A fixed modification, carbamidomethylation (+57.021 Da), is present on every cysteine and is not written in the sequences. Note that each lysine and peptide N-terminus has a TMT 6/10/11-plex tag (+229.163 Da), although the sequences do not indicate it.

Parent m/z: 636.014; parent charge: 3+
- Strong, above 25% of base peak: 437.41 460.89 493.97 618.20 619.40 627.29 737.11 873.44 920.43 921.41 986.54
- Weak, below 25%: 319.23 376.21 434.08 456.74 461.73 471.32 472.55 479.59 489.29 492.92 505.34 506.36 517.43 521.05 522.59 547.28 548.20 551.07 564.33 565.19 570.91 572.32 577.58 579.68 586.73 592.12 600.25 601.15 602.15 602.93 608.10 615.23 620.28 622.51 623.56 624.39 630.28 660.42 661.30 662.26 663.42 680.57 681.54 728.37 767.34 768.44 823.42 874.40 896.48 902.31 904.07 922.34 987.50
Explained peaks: y3 +GSR at 319.23 | y4 +D at 434.08 | y5 +I at 547.28 | y6 +L at 660.42 | y7 +Y at 823.42 | y8 +P at 920.43 | y8++ at 460.89 | y9++ +L at 517.43 | b4 at 662.26 | b6 +PN at 873.44 | b6++ at 437.41 | b7 +L at 986.54 | b7++ at 493.97 | b10++ +PYL at 680.57 | b11++ +I at 737.11 | y5 isotope at 548.20 | b4 isotope at 663.42 | b6 isotope at 874.40 | y8 isotope at 921.41 | b7 isotope at 987.50
First choice: GLDFPNLPYLIDGSR
Assignment confidence: high
Elemental formula: C85[13C]4H137N20[15N]O25
Monoisotopic mass: 1905.0199 Da
Matched intensity: 52%
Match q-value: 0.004
Neutral mass: 1905.020 Da
Peptide ends: one end was not made by the enzyme

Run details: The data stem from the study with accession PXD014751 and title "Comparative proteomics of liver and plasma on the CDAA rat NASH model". Material from Rattus norvegicus was analysed. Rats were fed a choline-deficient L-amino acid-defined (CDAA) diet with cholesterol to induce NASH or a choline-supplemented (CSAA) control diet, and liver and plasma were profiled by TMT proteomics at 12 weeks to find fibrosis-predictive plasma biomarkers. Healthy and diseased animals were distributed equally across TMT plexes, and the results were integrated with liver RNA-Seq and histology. Sample conditions: strain: Han Wistar (RjHan:WI); time: 12 weeks on diet; diet: CDAA and CSAA animals mixed in one TMT plex. The digesting enzyme was trypsin. Instrument = Orbitrap Fusion Lumos; fragmentation = CID. Fragment masses are of low resolution, good to about 0.5 m/z.